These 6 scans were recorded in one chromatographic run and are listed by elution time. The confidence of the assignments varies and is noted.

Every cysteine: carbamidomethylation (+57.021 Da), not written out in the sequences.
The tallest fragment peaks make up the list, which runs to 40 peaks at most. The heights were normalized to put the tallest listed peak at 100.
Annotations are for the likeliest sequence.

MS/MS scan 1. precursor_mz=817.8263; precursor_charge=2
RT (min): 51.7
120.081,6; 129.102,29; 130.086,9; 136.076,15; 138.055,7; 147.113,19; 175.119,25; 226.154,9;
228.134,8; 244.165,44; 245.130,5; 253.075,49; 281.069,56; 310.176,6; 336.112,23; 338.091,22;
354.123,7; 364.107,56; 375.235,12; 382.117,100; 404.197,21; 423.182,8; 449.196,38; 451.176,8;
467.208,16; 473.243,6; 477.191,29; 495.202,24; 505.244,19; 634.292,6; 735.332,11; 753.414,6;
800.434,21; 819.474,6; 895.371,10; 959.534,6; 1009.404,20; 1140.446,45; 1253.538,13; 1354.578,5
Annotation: none
Matches: unidentified

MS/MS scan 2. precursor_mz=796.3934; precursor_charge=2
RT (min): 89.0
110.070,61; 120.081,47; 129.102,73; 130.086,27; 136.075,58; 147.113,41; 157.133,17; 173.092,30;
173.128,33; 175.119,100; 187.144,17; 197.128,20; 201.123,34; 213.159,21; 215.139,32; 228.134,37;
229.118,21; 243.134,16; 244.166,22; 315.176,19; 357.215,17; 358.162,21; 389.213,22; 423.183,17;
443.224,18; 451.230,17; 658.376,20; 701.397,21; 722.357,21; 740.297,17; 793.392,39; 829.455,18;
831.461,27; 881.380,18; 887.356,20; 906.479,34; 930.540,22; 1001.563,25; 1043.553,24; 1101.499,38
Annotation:
  175.12 y(1)
  722.36 y(6)
  793.39 y(7)
  906.48 y(8)
  358.16 int(ELD)
  136.08 imm Y
Matches: {"EELDAQLAAYNAQR": "50%"}

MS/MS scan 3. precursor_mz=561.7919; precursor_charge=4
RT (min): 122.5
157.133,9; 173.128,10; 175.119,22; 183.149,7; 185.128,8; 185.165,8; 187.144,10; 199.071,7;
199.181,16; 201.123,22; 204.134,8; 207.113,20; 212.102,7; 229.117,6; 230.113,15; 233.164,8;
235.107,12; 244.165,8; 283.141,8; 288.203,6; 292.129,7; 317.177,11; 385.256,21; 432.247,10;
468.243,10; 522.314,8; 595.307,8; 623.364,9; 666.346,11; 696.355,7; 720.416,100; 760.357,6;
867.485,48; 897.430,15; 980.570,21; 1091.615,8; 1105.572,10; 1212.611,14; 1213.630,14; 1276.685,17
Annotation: none
Matches: unassigned

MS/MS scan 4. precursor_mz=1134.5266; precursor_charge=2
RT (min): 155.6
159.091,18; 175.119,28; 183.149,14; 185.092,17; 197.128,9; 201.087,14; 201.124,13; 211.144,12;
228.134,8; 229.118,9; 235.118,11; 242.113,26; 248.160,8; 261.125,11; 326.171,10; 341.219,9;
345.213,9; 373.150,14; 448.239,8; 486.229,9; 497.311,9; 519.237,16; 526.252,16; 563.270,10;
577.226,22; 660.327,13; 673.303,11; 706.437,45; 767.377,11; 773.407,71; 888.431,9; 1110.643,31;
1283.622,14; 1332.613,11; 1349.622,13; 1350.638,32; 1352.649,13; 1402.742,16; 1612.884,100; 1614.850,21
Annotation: none
Matches: no reliable match
Several fragments fit a peptide of similar m/z: AEVGEWIMPSNYDPIDAETK, charge 2, m/z 1133.02; its peaks: b(2) 201.09, y(2) 248.16, y(4) 448.24, y(5) 563.27, y(7) 773.41, y(8) 888.43, y(12) 1349.62

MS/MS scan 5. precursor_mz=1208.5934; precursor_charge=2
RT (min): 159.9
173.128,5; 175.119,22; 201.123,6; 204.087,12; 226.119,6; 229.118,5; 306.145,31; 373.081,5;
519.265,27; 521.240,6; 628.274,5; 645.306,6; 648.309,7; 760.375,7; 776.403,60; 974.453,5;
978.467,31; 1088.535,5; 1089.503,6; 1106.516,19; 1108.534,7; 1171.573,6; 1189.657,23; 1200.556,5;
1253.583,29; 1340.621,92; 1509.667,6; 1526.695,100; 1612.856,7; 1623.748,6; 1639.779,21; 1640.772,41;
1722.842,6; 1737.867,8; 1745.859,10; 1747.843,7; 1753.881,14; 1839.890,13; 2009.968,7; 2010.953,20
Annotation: none
Matches: unidentified
Several fragments fit a peptide of similar m/z: TGFVGNSLLWSFQSDKEGWTR, charge 2, m/z 1208.10; its peaks: y(1) 175.12, b(3) 306.15, y(4) 519.27, y(5) 648.31, y(6) 776.40, y(8) 978.47, y(9) 1106.52, y(10) 1253.58, y(11) 1340.62, y(12) 1526.70, b(15) 1639.78

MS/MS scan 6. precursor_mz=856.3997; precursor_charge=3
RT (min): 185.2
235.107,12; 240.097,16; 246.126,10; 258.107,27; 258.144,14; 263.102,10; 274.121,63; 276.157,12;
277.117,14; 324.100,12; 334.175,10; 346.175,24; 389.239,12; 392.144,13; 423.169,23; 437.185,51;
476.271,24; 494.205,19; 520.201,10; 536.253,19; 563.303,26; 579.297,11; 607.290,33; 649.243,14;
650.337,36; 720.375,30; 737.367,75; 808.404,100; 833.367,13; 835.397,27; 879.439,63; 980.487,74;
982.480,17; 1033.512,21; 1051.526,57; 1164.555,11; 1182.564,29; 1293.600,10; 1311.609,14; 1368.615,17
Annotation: none
Matches: no confident match

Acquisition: This sample is of Schistosoma mansoni origin. Sample conditions: material: male posterior third (back end); time: adult, 45 days after mouse infection; sex: male. Proteins were digested with trypsin.